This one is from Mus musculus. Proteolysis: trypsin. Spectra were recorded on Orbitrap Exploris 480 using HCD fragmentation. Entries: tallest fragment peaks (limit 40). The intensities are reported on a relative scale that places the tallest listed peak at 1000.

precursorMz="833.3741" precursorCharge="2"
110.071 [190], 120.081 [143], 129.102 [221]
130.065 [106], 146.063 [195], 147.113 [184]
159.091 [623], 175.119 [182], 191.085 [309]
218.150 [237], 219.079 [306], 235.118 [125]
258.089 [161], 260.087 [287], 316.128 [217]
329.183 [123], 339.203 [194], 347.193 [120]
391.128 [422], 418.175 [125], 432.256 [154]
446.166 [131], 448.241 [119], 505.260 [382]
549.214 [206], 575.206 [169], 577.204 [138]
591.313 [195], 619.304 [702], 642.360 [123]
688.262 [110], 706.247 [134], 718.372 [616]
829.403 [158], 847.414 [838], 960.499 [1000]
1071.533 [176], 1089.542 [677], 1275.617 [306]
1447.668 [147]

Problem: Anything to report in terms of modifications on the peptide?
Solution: None.

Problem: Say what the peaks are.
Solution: y1 147.113 | y2 218.150 | y3 347.193 | y4 448.241 | y5 505.260 | y6 619.304 | y7 718.372 | y8 847.414 | y9 960.499 | y10 1089.542 | y11 1275.617 | y13 1447.668 | b2 219.079 | b4 391.128 | b5 577.204 | b6 706.247 | y1-H2O 129.102 | y3-H2O 329.183 | y8-H2O 829.403 | y10-H2O 1071.533 | b3-H2O 258.089 | a2 191.085 | a5 549.214 | internal-SGD 260.087 | internal-WE 316.128 | internal-SGDW 446.166 | imm. W 159.091

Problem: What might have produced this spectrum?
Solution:
  MSGDWELEVNGTEAK [0.99]